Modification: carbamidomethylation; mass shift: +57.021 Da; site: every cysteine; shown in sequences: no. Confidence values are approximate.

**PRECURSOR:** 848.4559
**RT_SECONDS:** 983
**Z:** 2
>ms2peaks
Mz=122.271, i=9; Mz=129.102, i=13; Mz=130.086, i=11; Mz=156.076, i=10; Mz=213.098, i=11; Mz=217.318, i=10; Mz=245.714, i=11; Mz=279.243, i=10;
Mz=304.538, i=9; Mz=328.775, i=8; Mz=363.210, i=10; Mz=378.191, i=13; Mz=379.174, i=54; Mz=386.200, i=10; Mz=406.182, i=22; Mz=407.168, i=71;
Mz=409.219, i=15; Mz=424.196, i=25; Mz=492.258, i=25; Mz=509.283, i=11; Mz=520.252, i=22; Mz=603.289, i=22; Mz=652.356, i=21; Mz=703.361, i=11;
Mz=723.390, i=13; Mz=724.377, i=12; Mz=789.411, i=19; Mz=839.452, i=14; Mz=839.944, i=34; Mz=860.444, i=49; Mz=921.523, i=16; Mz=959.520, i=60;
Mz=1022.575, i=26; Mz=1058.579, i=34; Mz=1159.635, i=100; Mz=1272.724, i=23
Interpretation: QGTHITVVAHSRPVGH
Est. probability: 0.99
Mods: none | Chemical formula: C73H118N26O21 | Calculated monoisotopic mass: 1694.8965 Da | Precursor mass error: +0.4 ppm | Matched intensity: 64% | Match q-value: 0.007 | From protein: Pyruvate dehydrogenase E1 component subunit beta, mitochondrial (Pdhb, Q9D051) | Location: 233-248 | Species: Mus musculus | Observed mass: 1694.897 Da | Specificity: one end was not made by the enzyme | Order not fixed by the main ion series: Q1-H4, S11-R12, P13-V14
Marked peaks: 156.076 (y1), 213.098 (y2), 406.182 (b4-H2O), 407.168 (b4-NH3), 409.219 (y4), 424.196 (b4), 520.252 (b5-NH3), 652.356 (y6), 789.411 (y7), 839.452 (precursor-H2O++), 839.944 (precursor-NH3++), 860.444 (y8), 959.520 (y9), 1058.579 (y10), 1159.635 (y11), 1272.724 (y12)

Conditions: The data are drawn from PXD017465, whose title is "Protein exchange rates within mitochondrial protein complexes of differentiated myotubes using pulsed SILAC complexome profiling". The biological source of the sample is Mus musculus. Conditions of this sample: strain: C2C12; material: differentiated myotubes, mitochondrial fraction; treatment: pulsed SILAC heavy arginine and lysine; time: 6 hours labelling. Digestion of the proteins employed trypsin. Mass spectrometer: Q Exactive. Fragmentation method: HCD.